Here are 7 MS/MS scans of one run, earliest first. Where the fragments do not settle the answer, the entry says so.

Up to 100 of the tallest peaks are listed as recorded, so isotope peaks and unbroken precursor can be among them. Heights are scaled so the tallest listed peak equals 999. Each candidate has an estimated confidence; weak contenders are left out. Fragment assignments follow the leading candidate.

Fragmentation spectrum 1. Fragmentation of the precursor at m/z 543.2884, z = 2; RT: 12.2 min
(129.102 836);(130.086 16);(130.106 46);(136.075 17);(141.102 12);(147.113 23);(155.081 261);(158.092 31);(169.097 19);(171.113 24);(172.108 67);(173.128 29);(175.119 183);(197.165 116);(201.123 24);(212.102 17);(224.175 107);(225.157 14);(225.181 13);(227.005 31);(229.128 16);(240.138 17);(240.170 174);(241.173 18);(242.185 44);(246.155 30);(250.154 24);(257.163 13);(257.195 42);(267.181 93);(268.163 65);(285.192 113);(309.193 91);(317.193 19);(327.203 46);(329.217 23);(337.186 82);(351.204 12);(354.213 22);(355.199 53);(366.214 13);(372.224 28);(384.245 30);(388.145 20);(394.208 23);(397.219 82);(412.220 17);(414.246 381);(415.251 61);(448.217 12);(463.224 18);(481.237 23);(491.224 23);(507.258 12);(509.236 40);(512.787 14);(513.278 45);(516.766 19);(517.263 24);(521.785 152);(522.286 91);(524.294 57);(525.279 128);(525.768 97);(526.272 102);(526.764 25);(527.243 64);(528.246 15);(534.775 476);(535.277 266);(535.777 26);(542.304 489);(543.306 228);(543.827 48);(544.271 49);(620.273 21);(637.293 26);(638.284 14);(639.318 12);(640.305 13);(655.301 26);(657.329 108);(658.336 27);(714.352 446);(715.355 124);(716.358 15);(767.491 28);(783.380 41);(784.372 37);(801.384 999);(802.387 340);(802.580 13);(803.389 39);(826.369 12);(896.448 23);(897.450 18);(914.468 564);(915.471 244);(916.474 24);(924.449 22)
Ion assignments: 141.102 is int. PA-CO, 158.092 is y1-NH3, 169.097 is int. PA, 172.108 is b1, 173.128 is int. LS-CO, 175.119 is y1, 201.123 is int. LS, 229.128 is y2-NH3, 246.155 is y2, 257.195 is a2, 267.181 is b2-H2O, 268.163 is b2-NH3, 285.192 is b2, 317.193 is y3, 354.213 is b3-H2O, 355.199 is b3-NH3, 372.224 is b3, 388.145 is int. SGDQ, 397.219 is y4-NH3, 412.220 is b4-NH3, 414.246 is y4, 415.251 is y4 M+1, 525.279 is y5-NH3, 527.243 is b5-NH3, 528.246 is b5-NH3 M+1, 534.775 is p-NH3^2+, 535.277 is p-NH3^2+ M+1, 535.777 is p-NH3^2+ M+2, 639.318 is y6-H2O, 640.305 is y6-NH3, 655.301 is b6-NH3, 657.329 is y6, 658.336 is y6 M+1, 714.352 is y7, 715.355 is y7 M+1, 716.358 is y7 M+2, 783.380 is y8-H2O, 801.384 is y8, 802.387 is y8 M+1, 803.389 is y8 M+2, 914.468 is y9, 915.471 is y9 M+1, 916.474 is y9 M+2
Proposed sequence: [Carbamyl]-KLSGDQPAAR
Certainty: probable
Alternatives: K[Carbamyl]LSGDQPAAR (outside chance)
Too few site-determining ions to place the modification firmly.
Protein: Treacle protein (TCOF1, Q13428)
Residues: 1348-1357
Observed mass: 1084.562 Da

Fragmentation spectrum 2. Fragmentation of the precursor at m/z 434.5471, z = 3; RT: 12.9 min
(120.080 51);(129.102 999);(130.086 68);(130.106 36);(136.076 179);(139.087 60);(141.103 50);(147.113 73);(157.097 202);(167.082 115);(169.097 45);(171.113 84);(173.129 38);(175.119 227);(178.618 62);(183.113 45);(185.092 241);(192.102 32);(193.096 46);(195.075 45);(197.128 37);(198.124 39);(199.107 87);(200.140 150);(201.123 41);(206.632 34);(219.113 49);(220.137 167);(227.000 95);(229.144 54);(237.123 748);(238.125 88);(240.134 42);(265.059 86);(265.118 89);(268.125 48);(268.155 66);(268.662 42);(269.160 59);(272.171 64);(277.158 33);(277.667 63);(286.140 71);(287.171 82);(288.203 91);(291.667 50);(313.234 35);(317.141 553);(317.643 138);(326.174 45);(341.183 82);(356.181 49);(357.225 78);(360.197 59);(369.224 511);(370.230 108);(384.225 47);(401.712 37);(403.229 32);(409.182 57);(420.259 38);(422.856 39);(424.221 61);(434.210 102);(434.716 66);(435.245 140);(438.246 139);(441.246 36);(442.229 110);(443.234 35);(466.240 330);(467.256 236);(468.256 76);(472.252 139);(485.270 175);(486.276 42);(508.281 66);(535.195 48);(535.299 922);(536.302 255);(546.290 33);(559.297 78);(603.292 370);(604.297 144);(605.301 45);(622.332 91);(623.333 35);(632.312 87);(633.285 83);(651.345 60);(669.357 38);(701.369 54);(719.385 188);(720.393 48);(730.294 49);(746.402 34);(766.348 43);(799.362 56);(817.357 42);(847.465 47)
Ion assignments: 175.119 is y1, 183.113 is b2-NH3, 200.140 is b2, 268.155 is y5-H3PO4^2+, 272.171 is y2, 286.140 is int. SPT, 287.171 is b3, 291.667 is b6^2+, 317.141 is y5^2+, 317.643 is y5^2+ M+1, 326.174 is b7-H2O^2+, 360.197 is y7-H3PO4^2+, 369.224 is y3, 370.230 is y3 M+1, 384.225 is b4, 409.182 is y7^2+, 438.246 is y4-H3PO4, 467.256 is b5-H2O, 468.256 is b5-H2O M+1, 485.270 is b5, 486.276 is b5 M+1, 535.299 is y5-H3PO4, 536.302 is y5-H3PO4 M+1, 622.332 is y6-H3PO4, 623.333 is y6-H3PO4 M+1, 633.285 is y5, 651.345 is b7-H2O, 669.357 is b7, 719.385 is y7-H3PO4, 720.393 is y7-H3PO4 M+1, 799.362 is y7-H2O, 817.357 is y7
Proposed sequence: AKSPTPSPS[Phospho]PPR
Certainty: secure
Protein: Serine/arginine repetitive matrix protein 1 (SRRM1, Q8IYB3)
Residues: 789-800
Observed mass: 1300.619 Da

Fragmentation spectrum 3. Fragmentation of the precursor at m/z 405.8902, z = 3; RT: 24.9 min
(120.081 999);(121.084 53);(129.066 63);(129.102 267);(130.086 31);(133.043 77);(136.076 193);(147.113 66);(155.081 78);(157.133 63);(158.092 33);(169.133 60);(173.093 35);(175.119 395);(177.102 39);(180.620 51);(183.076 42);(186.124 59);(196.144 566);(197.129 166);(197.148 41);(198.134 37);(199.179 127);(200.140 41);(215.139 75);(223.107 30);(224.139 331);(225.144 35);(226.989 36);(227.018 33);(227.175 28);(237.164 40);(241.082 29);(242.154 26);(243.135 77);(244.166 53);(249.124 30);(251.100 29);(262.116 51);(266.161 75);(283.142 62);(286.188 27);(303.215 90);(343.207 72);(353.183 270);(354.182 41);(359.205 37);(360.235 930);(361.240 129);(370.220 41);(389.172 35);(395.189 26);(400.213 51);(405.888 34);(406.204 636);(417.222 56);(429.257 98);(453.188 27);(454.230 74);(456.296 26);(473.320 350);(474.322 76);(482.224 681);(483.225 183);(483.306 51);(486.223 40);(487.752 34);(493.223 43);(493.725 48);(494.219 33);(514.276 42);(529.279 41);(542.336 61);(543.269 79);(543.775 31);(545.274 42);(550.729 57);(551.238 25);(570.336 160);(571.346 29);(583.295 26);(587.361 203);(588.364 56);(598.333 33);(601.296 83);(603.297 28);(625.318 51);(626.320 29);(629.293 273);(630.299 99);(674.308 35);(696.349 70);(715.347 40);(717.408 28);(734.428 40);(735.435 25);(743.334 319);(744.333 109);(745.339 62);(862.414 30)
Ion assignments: 120.081 is imm. F, 121.084 is imm. F M+1, 158.092 is y1-NH3, 175.119 is y1, 180.620 is y3^2+, 186.124 is int. GK, 224.139 is b2-H2O, 225.144 is b2-H2O M+1, 237.164 is y4^2+, 241.082 is int. E[Dehydrated]E, 242.154 is b2, 286.188 is y2-NH3, 303.215 is y2, 343.207 is y3-NH3, 353.183 is b3, 359.205 is y6-NH3^2+, 360.235 is y3, 361.240 is y3 M+1, 400.213 is p-NH3^3+, 405.888 is p^3+, 454.230 is a4, 456.296 is y4-NH3, 473.320 is y4, 474.322 is y4 M+1, 482.224 is b4, 483.225 is b4 M+1, 487.752 is y8^2+, 570.336 is y5-NH3, 587.361 is y5, 588.364 is y5 M+1, 601.296 is a5, 629.293 is b5, 630.299 is b5 M+1, 717.408 is y6-NH3, 734.428 is y6, 735.435 is y6 M+1, 743.334 is b6, 744.333 is b6 M+1, 745.339 is b6 M+2
Proposed sequence: QIE[Dehydrated]EFNIGKR
Certainty: favoured
Alternatives: QIEE[Dehydrated]FNIGKR (outside chance)
Too few site-determining ions to place the modification firmly.
Protein: Small ribosomal subunit protein uS9m (MRPS9, P82933)
Residues: 77-86
Observed mass: 1214.649 Da

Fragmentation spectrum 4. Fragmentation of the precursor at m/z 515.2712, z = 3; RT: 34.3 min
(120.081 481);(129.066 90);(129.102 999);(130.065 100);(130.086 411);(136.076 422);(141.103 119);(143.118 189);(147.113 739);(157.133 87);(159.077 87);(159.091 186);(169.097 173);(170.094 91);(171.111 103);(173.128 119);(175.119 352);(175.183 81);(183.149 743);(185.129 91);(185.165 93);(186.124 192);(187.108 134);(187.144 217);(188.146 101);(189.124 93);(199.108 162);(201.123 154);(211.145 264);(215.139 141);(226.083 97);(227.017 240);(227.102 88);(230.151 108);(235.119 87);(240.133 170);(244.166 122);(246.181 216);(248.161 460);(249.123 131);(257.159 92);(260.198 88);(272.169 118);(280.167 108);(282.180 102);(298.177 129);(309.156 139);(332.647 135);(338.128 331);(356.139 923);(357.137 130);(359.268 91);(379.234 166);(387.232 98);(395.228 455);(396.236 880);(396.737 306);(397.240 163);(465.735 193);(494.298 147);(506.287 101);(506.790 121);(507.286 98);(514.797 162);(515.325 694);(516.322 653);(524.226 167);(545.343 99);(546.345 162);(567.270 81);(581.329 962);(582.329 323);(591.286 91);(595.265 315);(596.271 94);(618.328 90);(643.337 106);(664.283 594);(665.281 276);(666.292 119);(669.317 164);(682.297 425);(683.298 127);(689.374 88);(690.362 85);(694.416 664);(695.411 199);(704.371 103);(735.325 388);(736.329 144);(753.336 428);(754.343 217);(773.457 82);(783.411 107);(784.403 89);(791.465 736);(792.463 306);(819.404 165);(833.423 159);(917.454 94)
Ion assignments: 120.081 is imm. F, 129.102 is y1-H2O, 130.086 is y1-NH3, 141.103 is int. PA-CO, 147.113 is y1, 159.077 is int. AS, 169.097 is int. PA, 173.128 is int. LS-CO, 183.149 is int. PL-CO, 187.108 is int. SV, 201.123 is int. LS, 211.145 is int. PL, 227.102 is b4^2+, 230.151 is y2-H2O, 235.119 is int. HP, 240.133 is int. PAA, 248.161 is y2, 249.123 is int. FT, 280.167 is int. PLS-H2O, 282.180 is int. APL, 298.177 is int. PLS, 332.647 is b7-H2O^2+, 338.128 is b3-H2O, 356.139 is b3, 387.232 is y7-H2O^2+, 395.228 is y3, 396.236 is y7^2+, 396.737 is y7^2+ M+1, 397.240 is y7^2+ M+2, 494.298 is y4, 524.226 is b5, 567.270 is a6, 581.329 is y5, 582.329 is y5 M+1, 595.265 is b6, 596.271 is b6 M+1, 664.283 is b7-H2O, 665.281 is b7-H2O M+1, 682.297 is b7, 683.298 is b7 M+1, 694.416 is y6, 735.325 is b8-H2O, 736.329 is b8-H2O M+1, 753.336 is b8, 754.343 is b8 M+1, 773.457 is y7-H2O, 791.465 is y7, 792.463 is y7 M+1
Proposed sequence: SMHPAASAPLSVFTK
Certainty: secure
Protein: Transcription initiation factor TFIID subunit 2 (TAF2, Q6P1X5)
Residues: 1122-1136
Observed mass: 1542.792 Da

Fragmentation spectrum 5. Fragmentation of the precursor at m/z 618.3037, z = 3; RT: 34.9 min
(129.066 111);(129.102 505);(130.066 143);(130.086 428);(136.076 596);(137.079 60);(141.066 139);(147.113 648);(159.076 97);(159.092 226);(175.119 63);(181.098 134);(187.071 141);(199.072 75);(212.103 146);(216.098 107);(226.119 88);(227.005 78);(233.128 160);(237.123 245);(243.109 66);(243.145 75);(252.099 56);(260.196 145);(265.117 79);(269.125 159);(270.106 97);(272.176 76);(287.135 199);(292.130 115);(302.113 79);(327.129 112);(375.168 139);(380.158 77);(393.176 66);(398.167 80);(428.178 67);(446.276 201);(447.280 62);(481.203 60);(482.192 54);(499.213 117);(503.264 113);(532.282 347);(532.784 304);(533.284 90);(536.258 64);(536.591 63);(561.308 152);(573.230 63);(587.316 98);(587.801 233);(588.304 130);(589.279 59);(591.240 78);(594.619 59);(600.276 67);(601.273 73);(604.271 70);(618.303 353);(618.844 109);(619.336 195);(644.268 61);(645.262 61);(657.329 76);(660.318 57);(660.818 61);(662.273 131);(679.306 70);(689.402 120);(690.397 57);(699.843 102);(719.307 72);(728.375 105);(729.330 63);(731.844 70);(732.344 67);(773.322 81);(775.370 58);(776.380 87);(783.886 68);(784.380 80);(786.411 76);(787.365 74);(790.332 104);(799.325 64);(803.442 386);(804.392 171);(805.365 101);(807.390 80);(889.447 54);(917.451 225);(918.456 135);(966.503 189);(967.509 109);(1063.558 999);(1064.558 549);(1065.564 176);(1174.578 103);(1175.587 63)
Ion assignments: 129.102 is y1-H2O, 130.086 is y1-NH3, 136.076 is imm. Y, 137.079 is imm. Y M+1, 147.113 is y1, 159.076 is a2, 159.092 is imm. W, 187.071 is b2, 199.072 is int. DT[Dehydrated], 212.103 is int. T[Dehydrated]Q, 226.119 is int. QP, 237.123 is int. TY-CO, 243.145 is int. NK, 252.099 is b3-H2O, 260.196 is y2, 265.117 is int. TY, 270.106 is b3, 292.130 is int. YQ, 302.113 is int. DW, 327.129 is int. DT[Dehydrated]Q, 375.168 is int. PYN, 380.158 is b4-H2O, 393.176 is int. QTY, 398.167 is b4, 428.178 is int. DT[Dehydrated]QT, 446.276 is y3, 447.280 is y3 M+1, 481.203 is b5-H2O, 482.192 is b5-NH3, 499.213 is b5, 503.264 is int. PYNK, 532.282 is y8^2+, 532.784 is y8^2+ M+1, 533.284 is y8^2+ M+2, 561.308 is y4, 587.801 is y9-NH3^2+, 588.304 is y9-NH3^2+ M+1, 594.619 is y14^3+, 618.303 is p^3+, 644.268 is b6-H2O, 662.273 is b6, 689.402 is y5, 783.886 is y12-NH3^2+, 786.411 is y6-NH3, 790.332 is b7, 803.442 is y6, 966.503 is y7, 967.509 is y7 M+1, 1063.558 is y8, 1064.558 is y8 M+1, 1065.564 is y8 M+2, 1174.578 is y9-NH3, 1175.587 is y9-NH3 M+1
Proposed sequence: ADT[Dehydrated]QTYQPYNKDWIK
Certainty: probable
Protein: Enhancer of rudimentary homolog (ERH, P84090)
Residues: 74-88
Observed mass: 1851.889 Da

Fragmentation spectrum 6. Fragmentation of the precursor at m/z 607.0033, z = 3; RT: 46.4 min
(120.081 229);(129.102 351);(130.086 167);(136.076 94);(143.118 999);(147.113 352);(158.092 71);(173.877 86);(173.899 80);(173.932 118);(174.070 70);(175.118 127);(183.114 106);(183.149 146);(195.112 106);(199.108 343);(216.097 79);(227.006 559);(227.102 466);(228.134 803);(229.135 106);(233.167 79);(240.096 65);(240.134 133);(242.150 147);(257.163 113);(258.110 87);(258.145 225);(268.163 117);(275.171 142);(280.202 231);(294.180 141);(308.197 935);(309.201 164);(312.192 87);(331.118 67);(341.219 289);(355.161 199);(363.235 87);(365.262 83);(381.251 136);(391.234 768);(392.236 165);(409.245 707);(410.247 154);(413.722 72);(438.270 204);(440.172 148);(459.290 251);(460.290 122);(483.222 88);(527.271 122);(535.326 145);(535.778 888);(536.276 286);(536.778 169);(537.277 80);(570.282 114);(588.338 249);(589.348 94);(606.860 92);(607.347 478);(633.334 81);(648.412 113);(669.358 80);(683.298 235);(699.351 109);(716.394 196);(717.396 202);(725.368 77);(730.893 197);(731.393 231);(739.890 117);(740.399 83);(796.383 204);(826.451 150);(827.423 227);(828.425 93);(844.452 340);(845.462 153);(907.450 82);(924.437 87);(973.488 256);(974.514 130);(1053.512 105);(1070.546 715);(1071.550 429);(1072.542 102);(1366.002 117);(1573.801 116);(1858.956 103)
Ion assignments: 129.102 is y1-H2O, 130.086 is y1-NH3, 143.118 is a1, 147.113 is y1, 195.112 is int. PP, 199.108 is int. TP, 227.102 is int. PE, 228.134 is b2, 229.135 is b2 M+1, 240.096 is int. EQ-H2O, 242.150 is int. LQ, 257.163 is y2-H2O, 258.110 is int. EQ, 258.145 is y2-NH3, 275.171 is y2, 294.180 is int. PLT-H2O, 308.197 is int. LPP, 309.201 is int. LPP M+1, 312.192 is int. PLT, 341.219 is b3, 355.161 is int. PEQ, 409.245 is int. PPLT, 410.247 is int. PPLT M+1, 413.722 is y7-H2O^2+, 438.270 is b4, 459.290 is y4, 460.290 is y4 M+1, 483.222 is int. PEQQ, 535.326 is b5, 535.778 is y9^2+, 536.276 is y9^2+ M+1, 536.778 is y9^2+ M+2, 537.277 is y9^2+ M+3, 588.338 is y5, 648.412 is b6, 683.298 is int. PEQQEA, 716.394 is y6, 730.893 is y13-H2O^2+, 731.393 is y13-H2O^2+ M+1, 739.890 is y13^2+, 826.451 is y7-H2O, 827.423 is y7-NH3, 828.425 is y7-NH3 M+1, 844.452 is y7, 845.462 is y7 M+1, 973.488 is y8, 1053.512 is y9-NH3, 1070.546 is y9, 1071.550 is y9 M+1
Proposed sequence: [Carbamidomethyl]-LGLPPLTPEQQEALQK
Certainty: favoured
Observed mass: 1817.988 Da

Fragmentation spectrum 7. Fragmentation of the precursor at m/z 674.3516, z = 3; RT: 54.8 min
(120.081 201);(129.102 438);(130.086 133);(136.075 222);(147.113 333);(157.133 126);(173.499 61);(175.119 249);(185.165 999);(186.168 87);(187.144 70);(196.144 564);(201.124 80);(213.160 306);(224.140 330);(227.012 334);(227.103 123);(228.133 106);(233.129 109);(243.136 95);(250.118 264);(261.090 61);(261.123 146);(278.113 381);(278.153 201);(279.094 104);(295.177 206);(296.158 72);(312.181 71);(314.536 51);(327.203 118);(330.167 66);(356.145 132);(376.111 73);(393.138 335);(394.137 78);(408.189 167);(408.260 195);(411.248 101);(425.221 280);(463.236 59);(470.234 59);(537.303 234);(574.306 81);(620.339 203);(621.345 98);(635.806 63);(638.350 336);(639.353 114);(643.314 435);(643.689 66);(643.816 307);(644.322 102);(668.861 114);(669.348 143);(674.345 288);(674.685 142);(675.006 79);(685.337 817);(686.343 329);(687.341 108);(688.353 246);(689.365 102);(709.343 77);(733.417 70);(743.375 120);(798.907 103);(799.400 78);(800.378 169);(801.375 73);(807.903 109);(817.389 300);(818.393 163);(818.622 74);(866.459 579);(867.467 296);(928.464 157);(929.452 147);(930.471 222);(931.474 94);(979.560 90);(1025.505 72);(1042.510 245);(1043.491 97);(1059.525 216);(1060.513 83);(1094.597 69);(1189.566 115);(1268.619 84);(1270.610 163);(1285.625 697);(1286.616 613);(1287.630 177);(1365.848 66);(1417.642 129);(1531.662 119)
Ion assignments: 120.081 is imm. F, 129.102 is y1-H2O, 130.086 is y1-NH3, 136.075 is imm. Y, 147.113 is y1, 224.140 is b2-H2O, 261.123 is y2-NH3, 278.153 is y2, 295.177 is b3-H2O, 296.158 is b3-NH3, 408.189 is y3-NH3, 408.260 is b4-H2O, 425.221 is y3, 537.303 is b5-H2O, 620.339 is b6-H2O, 621.345 is b6-H2O M+1, 635.806 is y10^2+, 638.350 is b6, 639.353 is b6 M+1, 668.861 is b12^2+, 685.337 is y5, 686.343 is y5 M+1, 687.341 is y5 M+2, 733.417 is b7-H2O, 798.907 is b14^2+, 800.378 is y6, 801.375 is y6 M+1, 866.459 is b8, 867.467 is b8 M+1, 928.464 is y7, 929.452 is b16-NH3^2+, 979.560 is b9, 1042.510 is y8, 1270.610 is y10
Proposed sequence: QLALET[Dehydrated]IDINKDPYFMK
Certainty: favoured
Alternatives: QLALE[Dehydrated]TIDINKDPYFMK (outside chance)
Too few site-determining ions to place the modification firmly.
Protein: Splicing factor 3A subunit 2 (SF3A2, Q15428)
Residues: 32-48
Observed mass: 2020.033 Da

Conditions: Taxon: Homo sapiens. enzyme=trypsin. Tandem mass spectra were obtained on Orbitrap Exploris 480 by means of HCD fragmentation.